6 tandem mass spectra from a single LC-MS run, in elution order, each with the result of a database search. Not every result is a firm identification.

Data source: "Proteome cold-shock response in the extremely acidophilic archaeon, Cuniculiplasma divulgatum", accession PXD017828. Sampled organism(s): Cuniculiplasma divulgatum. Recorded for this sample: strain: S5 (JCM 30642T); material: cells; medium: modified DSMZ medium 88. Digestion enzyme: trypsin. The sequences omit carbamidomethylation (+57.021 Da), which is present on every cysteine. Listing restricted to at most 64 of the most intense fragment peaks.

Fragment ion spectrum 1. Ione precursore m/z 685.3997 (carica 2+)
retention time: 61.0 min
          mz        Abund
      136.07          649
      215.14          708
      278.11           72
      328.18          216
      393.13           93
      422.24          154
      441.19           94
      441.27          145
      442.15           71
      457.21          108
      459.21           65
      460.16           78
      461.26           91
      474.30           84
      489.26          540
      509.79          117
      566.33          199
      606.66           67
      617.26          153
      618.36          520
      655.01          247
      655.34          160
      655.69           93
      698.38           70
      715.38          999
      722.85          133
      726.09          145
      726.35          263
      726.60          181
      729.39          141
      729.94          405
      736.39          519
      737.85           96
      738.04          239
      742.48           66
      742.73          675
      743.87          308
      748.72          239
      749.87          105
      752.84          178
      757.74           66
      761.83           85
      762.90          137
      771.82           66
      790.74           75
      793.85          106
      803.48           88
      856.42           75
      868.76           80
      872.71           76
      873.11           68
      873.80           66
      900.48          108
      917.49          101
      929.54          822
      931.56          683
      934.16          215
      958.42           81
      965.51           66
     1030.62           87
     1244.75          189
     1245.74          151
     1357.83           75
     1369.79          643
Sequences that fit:
  LDVIPGTTLIEAK: 60%
  other: 40%
Observed mass: 1368.785 Da
What each peak is: 328.18 (b3); 441.27 (b4); 929.54 (y9); 1369.79 (precursor)

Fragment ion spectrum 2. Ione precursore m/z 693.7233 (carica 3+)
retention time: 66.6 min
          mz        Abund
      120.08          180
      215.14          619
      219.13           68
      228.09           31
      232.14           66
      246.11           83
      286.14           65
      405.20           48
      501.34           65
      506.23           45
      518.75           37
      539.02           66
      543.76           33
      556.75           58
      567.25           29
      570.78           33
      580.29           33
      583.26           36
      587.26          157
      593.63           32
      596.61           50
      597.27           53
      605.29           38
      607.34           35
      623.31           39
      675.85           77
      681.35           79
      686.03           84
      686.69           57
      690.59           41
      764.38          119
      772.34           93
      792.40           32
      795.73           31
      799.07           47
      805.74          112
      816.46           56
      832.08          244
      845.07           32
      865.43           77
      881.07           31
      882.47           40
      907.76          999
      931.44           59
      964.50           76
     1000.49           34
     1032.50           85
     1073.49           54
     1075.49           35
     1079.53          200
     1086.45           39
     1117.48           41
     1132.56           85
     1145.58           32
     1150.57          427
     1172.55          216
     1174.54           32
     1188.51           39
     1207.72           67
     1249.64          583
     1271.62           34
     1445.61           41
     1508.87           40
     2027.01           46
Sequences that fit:
  LFFYTTVPWKPKPLVDK: 60%
  other: 40%
Observed mass: 2078.148 Da
What each peak is: 120.08 (immonium F); 1207.72 (y10); 1508.87 (y13)

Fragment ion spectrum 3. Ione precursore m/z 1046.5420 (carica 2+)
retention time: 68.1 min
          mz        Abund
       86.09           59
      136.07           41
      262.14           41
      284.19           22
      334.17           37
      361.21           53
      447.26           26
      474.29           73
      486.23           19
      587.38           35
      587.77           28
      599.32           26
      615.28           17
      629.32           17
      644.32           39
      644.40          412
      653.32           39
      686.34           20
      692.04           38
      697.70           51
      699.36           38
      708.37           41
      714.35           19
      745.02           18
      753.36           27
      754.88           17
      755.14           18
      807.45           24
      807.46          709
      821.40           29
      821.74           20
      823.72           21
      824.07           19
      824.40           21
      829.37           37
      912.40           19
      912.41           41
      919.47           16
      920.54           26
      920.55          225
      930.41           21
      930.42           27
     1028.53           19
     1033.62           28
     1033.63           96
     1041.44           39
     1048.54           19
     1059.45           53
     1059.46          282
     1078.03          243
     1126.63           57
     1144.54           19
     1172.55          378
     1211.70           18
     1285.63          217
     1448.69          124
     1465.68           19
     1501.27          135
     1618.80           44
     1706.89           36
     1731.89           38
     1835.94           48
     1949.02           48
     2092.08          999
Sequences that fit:
  KQGGDIDDTELIYGIIVDK: 99%
Modifications: none
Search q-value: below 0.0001
Observed mass: 2091.069 Da
Residues whose order the peaks leave open: K1-Q2, G3-D5, D18-K19
What each peak is: 136.07 (immonium Y); 262.14 (y2); 361.21 (y3); 447.26 (internal LIYG); 474.29 (y4); 486.23 (b5); 587.38 (y5); 599.32 (b6); 644.40 (y6); 714.35 (b7); 753.36 (b14 2+); 807.46 (y7); 829.37 (b8); 912.41 (b9-H2O); 920.55 (y8); 930.41 (b9); 1033.62 (y9); 1041.44 (b10-H2O); 1059.45 (b10); 1144.54 (a11); 1172.55 (b11); 1285.63 (b12); 1448.69 (b13); 1618.80 (b15); 1731.89 (b16); 1835.94 (y17); 2092.08 (precursor)

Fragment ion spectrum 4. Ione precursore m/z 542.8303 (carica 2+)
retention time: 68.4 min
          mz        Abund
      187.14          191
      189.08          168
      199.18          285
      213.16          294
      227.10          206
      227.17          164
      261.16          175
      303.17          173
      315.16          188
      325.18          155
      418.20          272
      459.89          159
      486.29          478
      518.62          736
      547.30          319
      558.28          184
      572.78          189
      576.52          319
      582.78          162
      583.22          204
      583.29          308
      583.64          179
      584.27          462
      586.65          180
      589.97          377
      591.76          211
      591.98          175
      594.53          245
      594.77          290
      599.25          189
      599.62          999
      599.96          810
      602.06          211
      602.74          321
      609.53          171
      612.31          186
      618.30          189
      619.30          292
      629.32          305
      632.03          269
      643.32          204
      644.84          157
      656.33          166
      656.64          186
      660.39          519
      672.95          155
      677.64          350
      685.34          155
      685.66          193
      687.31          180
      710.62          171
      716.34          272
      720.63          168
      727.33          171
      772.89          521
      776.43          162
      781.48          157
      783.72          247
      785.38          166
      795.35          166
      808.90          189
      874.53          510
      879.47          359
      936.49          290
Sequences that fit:
  LPTIIAMIGR: 90%
Modifications: none
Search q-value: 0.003
Observed mass: 1083.646 Da
Residues whose order the peaks leave open: T3-I4, A6-R10
What each peak is: 486.29 (y9 2+); 547.30 (y5); 660.39 (y6); 874.53 (y8)

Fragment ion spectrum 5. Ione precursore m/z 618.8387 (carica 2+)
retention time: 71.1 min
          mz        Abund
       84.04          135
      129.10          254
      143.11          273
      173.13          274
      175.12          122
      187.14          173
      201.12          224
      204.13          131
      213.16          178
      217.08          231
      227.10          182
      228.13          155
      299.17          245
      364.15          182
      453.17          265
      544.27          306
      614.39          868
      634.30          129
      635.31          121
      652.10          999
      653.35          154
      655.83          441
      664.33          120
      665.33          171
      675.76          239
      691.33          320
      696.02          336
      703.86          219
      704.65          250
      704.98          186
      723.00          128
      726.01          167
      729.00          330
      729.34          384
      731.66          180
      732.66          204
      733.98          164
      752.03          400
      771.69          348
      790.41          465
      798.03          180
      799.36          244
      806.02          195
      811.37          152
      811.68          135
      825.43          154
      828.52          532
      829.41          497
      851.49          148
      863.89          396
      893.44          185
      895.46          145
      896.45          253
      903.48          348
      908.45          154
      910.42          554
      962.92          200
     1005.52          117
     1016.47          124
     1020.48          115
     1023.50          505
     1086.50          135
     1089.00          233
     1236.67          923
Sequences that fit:
  INLAGFGIFER: 90%
Modifications: none
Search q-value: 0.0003
Taxon: Cuniculiplasma divulgatum
Observed mass: 1235.663 Da
Residues whose order the peaks leave open: I1-N2, G5-E10
What each peak is: 175.12 (y1); 228.13 (b2); 825.43 (y7); 896.45 (y8); 1236.67 (precursor)

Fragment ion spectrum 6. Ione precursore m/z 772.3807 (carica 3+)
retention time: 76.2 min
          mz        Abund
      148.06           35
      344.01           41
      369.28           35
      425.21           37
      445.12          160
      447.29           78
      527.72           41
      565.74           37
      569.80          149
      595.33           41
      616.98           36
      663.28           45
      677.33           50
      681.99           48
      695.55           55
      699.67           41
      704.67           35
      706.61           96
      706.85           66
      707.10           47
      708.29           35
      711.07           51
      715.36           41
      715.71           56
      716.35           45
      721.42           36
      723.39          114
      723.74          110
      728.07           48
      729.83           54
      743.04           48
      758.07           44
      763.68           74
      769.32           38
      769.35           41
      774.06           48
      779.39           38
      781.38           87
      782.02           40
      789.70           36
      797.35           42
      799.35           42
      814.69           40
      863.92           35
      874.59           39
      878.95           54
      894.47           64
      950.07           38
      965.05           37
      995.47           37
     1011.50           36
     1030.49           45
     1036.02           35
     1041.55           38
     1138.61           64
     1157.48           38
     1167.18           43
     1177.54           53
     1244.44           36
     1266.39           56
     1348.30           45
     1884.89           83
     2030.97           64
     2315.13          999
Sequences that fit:
  FNDEPLKDAFPFIDQISYR: 90%
Modifications: none
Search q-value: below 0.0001
Taxon: Cuniculiplasma divulgatum
Observed mass: 2314.120 Da
Residues whose order the peaks leave open: F1-A9, D14-I16, S17-R19
What each peak is: 425.21 (y3); 569.80 (y9 2+); 781.38 (y6); 894.47 (y7); 1030.49 (b9); 1041.55 (y8); 1138.61 (y9); 1177.54 (b10); 2315.13 (precursor)